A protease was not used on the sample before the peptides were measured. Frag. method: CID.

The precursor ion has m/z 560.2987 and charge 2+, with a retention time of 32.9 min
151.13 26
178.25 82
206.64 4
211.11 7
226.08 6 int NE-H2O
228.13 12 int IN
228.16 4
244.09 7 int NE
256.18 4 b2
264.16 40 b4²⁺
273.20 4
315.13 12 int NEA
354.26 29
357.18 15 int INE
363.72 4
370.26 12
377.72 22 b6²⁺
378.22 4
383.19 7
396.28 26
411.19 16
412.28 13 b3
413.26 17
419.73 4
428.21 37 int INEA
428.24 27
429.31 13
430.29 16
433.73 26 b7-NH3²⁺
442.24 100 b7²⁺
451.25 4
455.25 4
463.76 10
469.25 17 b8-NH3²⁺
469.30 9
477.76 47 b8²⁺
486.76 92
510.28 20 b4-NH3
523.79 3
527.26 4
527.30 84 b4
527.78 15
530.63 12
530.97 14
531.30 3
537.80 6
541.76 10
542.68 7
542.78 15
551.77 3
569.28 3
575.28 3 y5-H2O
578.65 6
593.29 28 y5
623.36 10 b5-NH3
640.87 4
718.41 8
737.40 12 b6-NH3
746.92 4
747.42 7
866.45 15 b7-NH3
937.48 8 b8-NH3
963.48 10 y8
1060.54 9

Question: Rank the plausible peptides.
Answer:
* RVRDINEAF, 0.99

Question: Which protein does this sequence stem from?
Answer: Transcription factor E2-alpha (TCF3, P15923), residues 561 to 569; it is shared, with other genes numbering 2.

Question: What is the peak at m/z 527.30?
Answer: m/z 527.30 is due to b4, that is, the first 4 residues (RVRD), charge 1+.

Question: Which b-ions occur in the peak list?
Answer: b2, b3, b4, b6, b7 and b8.

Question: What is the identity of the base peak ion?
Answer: Peak m/z 442.24 -> b7²⁺: the first 7 residues (RVRDINE), charge 2+.